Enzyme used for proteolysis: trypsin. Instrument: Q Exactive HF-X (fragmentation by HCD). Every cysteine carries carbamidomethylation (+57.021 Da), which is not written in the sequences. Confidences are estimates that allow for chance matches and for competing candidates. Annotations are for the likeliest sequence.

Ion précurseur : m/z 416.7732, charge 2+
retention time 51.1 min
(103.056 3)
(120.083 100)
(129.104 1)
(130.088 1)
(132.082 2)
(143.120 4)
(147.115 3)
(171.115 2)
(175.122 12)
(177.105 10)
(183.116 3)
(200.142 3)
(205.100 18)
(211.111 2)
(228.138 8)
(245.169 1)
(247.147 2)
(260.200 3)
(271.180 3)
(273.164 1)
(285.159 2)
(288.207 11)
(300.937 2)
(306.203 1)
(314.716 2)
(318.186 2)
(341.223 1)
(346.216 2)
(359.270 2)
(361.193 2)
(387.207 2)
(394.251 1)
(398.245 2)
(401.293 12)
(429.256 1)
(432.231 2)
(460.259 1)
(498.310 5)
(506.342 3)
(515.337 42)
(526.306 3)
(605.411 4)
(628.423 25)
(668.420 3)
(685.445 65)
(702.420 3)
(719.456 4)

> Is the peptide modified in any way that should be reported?
No, there is none to report.

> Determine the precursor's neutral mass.
Taking the proton mass 1.00728 off the m/z and then multiplying by 2 gives 831.532 Da.

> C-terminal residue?
Lysine (K).

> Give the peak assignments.
- 147.115: y1 +K
- 260.200: y2 +I
- 359.270: y3 +V
- 506.342: y4 +F
- 605.411: y5 +V
- 719.456: y6 +N
- 228.138: b2 +LN
- 129.104: y1-H2O
- 130.088: y1-NH3
- 211.111: b2-NH3
- 668.420: b6-H2O
- 200.142: a2
- 346.216: int(VFV)
- 361.193: int(NVF)
- 460.259: int(NVFV)
- 120.083: imm(F)

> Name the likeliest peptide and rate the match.
LNVFVIK
P(correct): 99%
Another precursor seems to contribute: FGLNIIR [z=2] - y1 175.122, b2 205.100, y2 288.207, b3 318.186, y3 401.293, b4 432.231, y4 515.337, y5 628.423, y6 685.445